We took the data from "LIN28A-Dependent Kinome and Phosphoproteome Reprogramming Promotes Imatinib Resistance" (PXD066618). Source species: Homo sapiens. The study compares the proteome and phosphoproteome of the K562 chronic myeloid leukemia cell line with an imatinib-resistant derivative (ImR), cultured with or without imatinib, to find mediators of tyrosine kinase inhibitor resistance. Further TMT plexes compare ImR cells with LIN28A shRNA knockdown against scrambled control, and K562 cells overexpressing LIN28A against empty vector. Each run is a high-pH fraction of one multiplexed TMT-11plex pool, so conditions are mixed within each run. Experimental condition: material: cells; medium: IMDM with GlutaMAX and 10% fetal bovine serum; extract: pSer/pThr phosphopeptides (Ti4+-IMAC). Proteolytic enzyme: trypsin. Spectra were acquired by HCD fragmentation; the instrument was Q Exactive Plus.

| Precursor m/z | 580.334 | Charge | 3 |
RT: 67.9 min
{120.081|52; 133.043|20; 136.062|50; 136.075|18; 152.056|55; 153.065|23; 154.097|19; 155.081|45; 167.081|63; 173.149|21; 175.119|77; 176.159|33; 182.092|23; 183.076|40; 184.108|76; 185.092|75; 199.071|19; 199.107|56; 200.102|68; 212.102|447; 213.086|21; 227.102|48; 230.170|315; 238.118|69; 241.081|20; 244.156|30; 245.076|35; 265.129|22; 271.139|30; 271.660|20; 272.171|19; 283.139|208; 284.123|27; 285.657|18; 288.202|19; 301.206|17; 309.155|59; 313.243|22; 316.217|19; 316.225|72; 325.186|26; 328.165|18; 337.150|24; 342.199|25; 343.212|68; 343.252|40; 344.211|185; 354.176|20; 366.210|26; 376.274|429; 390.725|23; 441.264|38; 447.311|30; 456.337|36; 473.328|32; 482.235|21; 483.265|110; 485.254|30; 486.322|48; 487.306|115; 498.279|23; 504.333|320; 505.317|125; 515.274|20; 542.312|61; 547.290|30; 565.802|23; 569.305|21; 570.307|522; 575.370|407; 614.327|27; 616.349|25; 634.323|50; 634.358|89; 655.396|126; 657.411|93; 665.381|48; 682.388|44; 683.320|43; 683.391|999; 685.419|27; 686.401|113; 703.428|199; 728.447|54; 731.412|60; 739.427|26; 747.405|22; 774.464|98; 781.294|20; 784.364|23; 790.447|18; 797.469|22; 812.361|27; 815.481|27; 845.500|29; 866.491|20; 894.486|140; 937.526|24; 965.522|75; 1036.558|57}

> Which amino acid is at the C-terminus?
It is lysine (K).

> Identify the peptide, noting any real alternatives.
(tmt)-NPELPNAAQAQK(tmt)
ID confidence: 0.99

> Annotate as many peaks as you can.
* 184.108 = internal PN-CO
* 199.107 = internal PE-CO
* 200.102 = internal AQ
* 212.102 = internal PN
* 227.102 = internal PE
* 230.170 = cleaved tag
* 244.156 = y2-NH3++
* 271.139 = internal AAQ
* 283.139 = internal PNA
* 316.217 = a1+
* 325.186 = internal LPN
* 344.211 = b1+
* 354.176 = internal PNAA
* 376.274 = y1+
* 441.264 = b2+
* 482.235 = internal PNAAQ
* 486.322 = y2-H2O+
* 487.306 = y2-NH3+
* 504.333 = y2+
* 542.312 = a3+
* 570.307 = b3+
* 575.370 = y3+
* 655.396 = a4+
* 665.381 = b4-H2O+
* 683.391 = b4+
* 685.419 = y4-H2O+
* 686.401 = y4-NH3+
* 703.428 = y4+
* 774.464 = y5+
* 845.500 = y6+
* 866.491 = a6+
* 894.486 = b6+
* 937.526 = a7+
* 965.522 = b7+
* 1036.558 = b8+

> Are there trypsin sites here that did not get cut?
None present.

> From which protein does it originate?
SWI/SNF-related matrix-associated actin-dependent regulator of chromatin subfamily A member 5 (SMARCA5, O60264), residues 803 to 814.